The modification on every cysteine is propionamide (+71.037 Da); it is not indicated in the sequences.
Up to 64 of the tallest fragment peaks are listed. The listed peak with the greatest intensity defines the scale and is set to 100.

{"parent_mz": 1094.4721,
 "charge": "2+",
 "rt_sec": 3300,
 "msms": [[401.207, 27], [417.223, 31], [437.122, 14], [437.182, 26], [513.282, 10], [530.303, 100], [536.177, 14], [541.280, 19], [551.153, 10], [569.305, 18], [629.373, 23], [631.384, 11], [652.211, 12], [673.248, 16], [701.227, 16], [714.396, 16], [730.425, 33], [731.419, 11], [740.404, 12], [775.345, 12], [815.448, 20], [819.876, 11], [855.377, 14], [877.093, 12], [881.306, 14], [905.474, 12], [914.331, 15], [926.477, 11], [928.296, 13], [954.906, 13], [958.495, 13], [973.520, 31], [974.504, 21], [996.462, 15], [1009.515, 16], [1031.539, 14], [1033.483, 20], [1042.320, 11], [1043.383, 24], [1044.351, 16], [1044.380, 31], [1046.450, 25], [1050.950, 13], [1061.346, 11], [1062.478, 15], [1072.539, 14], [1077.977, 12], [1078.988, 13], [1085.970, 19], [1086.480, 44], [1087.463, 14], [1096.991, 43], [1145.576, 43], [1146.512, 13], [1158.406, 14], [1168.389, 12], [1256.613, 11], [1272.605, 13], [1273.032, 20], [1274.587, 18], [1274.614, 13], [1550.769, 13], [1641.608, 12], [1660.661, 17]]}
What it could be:
1) VYCDM[Oxidation]NTEN[Deamidated]GGWTVIQNR (75%)
2) something unlisted (25%)
Fragment assignments:
417.223 → y3
437.182 → b3
513.282 → y4-NH3
530.303 → y4
629.373 → y5
730.425 → y6
914.331 → b7
954.906 → y16-NH3++
973.520 → y8
1043.383 → b8
1044.380 → b8 M+1
1062.478 → parent-CH4SO++
1085.970 → parent-NH3++
1086.480 → parent-NH3++ M+1
1145.576 → y10
1158.406 → b9
1256.613 → y11-H2O
1274.614 → y11
1641.608 → b14-NH3

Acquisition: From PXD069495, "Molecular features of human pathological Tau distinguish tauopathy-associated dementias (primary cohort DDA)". The sample was sourced from Homo sapiens. Peptides were produced with trypsin as the protease. The peptides were measured on timsTOF Pro.